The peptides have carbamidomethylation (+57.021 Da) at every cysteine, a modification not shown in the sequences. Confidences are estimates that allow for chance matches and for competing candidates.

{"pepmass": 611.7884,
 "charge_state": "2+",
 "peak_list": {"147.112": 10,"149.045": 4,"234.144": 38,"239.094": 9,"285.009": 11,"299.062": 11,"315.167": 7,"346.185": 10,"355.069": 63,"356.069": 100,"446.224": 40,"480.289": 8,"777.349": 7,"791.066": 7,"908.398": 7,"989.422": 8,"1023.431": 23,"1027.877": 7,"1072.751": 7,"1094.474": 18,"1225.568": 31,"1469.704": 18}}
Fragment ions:
147.11 y1+
234.14 y2+
446.22 y4+
908.40 y8+
1023.43 y9+
1094.47 y10+
315.17 b3+
777.35 b7+
989.42 b9+
Putative peptide: KADGYNQPDSK [99%]
Modifications: none | Molecular formula: C51H79N15O20 | Theoretical neutral mass: 1221.5626 Da | Precursor mass error: -0.3 ppm | Share of listed intensity explained: 36% | Backbone bonds with an ion: 6 of 10 | Neutral mass: 1221.562 Da | Order taken from the database: G4-Q7, P8-D9

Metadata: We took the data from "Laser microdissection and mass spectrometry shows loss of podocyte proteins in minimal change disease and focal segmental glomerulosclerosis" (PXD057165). Sample organism: Homo sapiens. Recorded for this sample: material: kidney glomeruli (laser-microdissected, FFPE biopsy); clinical group: primary focal segmental glomerulosclerosis. Digestion enzyme: trypsin. Spectrometer: Q Exactive.